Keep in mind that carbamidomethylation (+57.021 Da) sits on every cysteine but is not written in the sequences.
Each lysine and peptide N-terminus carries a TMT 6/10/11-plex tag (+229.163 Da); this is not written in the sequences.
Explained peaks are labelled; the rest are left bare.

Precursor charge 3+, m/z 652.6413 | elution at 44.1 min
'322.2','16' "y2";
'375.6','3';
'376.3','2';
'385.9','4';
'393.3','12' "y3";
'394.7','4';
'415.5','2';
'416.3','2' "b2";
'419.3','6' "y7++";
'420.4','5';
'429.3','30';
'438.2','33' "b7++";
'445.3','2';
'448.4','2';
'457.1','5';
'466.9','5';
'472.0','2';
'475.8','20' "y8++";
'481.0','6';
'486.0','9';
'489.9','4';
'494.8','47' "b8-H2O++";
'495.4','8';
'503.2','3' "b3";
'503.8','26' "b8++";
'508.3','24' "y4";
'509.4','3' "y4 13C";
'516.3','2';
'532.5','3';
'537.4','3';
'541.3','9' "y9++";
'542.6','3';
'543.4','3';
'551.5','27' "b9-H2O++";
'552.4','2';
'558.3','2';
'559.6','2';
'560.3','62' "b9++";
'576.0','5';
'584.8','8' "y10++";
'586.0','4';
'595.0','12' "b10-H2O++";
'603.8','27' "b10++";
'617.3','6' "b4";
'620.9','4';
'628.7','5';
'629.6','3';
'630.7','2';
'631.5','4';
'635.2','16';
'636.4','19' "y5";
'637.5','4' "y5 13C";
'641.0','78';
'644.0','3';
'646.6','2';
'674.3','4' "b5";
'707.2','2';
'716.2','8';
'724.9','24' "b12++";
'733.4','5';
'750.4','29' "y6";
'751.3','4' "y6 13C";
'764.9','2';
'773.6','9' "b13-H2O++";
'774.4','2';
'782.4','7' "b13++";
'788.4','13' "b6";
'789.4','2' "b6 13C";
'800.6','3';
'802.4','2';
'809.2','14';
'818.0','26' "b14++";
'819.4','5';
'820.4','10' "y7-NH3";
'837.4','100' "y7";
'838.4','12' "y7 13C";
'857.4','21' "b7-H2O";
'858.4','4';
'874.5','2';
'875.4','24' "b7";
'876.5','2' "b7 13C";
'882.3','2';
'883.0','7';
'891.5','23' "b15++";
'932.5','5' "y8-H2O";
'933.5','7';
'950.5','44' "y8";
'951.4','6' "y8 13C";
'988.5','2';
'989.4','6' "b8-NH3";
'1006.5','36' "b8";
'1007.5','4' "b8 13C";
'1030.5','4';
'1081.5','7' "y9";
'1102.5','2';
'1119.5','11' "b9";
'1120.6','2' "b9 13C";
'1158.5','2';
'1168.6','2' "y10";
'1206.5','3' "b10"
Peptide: ADSNGNSMLSNQDAFR 99%
PTMs: only the fixed ones; Chemical formula: C76[13C]4H127N24[15N]O30S; Mass error: +0.8 ppm; Bonds covered: 14 of 15; Source protein: Differentially expressed in FDCP 6 homolog (DEF6, Q9H4E7); Position in protein: 105-120; Protein's organism: Homo sapiens; Order not shown by the fragments: A1-D2

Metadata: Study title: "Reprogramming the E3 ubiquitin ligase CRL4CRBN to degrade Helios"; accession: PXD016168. Origin (species): Homo sapiens. Recorded for this sample: run type: fraction series; strain: Jurkat; material: cells; health: T-cell acute lymphoblastic leukemia cell line; time: 4 hours; tmt channels: vehicle (DMSO) x3, ALV1 1 µM, ALV2 1 µM; fraction: 3. For digestion, trypsin was used. Measured on Orbitrap Fusion Lumos (CID). The fragment scans are low resolution (about ±0.5 m/z).